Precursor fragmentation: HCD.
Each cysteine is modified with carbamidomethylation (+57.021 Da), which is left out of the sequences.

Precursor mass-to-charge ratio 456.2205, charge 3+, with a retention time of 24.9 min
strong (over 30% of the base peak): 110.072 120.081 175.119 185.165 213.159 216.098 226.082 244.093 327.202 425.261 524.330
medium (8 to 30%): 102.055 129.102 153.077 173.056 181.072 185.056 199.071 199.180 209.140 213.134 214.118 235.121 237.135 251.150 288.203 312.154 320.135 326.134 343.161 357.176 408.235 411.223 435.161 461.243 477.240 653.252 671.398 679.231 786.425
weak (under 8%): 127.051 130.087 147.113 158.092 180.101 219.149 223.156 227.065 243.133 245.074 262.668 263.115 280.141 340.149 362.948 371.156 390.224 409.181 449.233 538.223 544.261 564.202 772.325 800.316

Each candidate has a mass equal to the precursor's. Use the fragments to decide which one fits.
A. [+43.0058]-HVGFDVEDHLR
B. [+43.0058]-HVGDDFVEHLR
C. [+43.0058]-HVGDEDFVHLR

Answer: C
b and y ions matched: 7 for A, 7 for B and 11 for C.

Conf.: confident, 99%
Peak assignments: imm F (120.081), imm H (110.072), y3 (425.261), y1 (175.119), y4 (524.330), y3 2+ (213.134), b1 (181.072), a1 (153.077), y2 (288.203), y5 (671.398), imm E (102.055), y6 (786.425), y3-NH3 (408.235), y4 2+ (262.668), y7-H2O 2+ (449.233), b2 (280.141), y9 2+ (544.261), y1-NH3 (158.092)